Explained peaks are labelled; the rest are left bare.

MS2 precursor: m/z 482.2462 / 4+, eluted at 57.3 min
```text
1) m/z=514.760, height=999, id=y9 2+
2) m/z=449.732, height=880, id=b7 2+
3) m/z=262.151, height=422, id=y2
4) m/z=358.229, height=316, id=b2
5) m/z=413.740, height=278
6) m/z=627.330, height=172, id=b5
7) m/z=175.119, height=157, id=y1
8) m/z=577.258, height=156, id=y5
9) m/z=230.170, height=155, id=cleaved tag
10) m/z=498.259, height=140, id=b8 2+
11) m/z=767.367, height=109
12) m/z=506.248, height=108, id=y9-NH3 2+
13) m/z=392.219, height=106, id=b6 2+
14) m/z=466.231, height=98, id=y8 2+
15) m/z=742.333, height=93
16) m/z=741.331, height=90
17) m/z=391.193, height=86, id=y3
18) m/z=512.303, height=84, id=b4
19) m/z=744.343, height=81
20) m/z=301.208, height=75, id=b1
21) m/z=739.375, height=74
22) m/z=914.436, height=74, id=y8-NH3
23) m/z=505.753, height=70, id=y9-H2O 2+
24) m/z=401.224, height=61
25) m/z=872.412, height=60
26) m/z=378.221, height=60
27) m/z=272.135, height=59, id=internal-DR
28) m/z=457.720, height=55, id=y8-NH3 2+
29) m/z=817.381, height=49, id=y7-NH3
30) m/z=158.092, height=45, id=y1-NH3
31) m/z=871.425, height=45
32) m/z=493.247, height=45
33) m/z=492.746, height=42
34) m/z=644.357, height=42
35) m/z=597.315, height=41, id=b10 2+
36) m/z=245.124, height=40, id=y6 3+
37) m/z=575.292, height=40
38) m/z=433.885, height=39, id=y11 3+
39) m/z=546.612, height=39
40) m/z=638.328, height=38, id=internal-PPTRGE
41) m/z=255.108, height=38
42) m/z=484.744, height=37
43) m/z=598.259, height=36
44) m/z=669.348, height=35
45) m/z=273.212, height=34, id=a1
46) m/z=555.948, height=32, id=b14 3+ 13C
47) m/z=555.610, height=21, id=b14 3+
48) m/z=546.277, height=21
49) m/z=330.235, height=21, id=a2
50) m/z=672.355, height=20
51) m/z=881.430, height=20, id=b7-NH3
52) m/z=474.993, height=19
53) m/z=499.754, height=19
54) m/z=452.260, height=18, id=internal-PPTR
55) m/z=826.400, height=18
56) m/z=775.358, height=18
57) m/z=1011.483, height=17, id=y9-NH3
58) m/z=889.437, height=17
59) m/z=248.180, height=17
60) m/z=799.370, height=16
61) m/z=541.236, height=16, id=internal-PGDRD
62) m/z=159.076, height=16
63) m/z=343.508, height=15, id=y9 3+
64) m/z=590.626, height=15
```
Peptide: [+229.1629]-AGPGDRDPPTRGEESR
Chance of being right: 0.99
Mass error: +0.1 ppm; Share of listed intensity explained: 76%; Species: Homo sapiens

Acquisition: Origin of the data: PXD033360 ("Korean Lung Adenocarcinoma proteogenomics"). The sample analysed here came from Homo sapiens. Experimental condition: material: lung tissue; clinical group: never-smoker lung adenocarcinoma without EGFR or ALK alteration; extract: tryptic peptides, high-pH reversed-phase fraction, global proteome; fraction: 4. The digest was prepared with trypsin. The fragmentation method was HCD, and the measurements were made on Q Exactive.